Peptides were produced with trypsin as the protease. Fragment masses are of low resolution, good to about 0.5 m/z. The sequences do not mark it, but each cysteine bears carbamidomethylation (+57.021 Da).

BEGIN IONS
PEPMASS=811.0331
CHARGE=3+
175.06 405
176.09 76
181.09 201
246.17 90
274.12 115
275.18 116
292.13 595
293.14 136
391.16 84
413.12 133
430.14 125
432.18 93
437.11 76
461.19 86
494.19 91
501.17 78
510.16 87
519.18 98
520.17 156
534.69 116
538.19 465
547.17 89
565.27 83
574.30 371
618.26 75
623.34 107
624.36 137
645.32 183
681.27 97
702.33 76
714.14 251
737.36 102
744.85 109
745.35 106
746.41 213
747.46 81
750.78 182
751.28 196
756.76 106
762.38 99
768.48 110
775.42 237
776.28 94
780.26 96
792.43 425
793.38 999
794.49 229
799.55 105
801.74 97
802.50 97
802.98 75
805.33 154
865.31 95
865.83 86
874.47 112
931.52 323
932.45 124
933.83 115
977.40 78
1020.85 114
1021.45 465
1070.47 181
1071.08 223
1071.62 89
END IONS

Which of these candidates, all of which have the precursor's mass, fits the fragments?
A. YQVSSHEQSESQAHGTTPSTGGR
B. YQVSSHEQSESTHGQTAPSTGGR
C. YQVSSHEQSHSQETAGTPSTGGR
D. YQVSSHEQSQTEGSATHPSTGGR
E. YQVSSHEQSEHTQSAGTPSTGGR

It's B: YQVSSHEQSESTHGQTAPSTGGR. b and y ion matches: 15 for A, 19 for B, 15 for C, 13 for D and 15 for E.

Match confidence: confident
Peak labels: 175.06 (y1), 574.30 (y6), 645.32 (y7), 746.41 (y8), 874.47 (y9), 931.52 (y10), 865.31 (y17^2), 933.83 (y18^2), 977.40 (y19^2), 1070.47 (y21^2), 292.13 (b2), 391.16 (b3), 565.27 (b5), 702.33 (b6), 750.78 (b13^2), 501.17 (b13^3), 274.12 (b2-18), 461.19 (b4-17), 681.27 (y20^3 or b19^3), 1021.45 (b19^2 or y20^2), 805.33 (prec-18^3), 747.46 (y8 M+1), 932.45 (y10 M+1)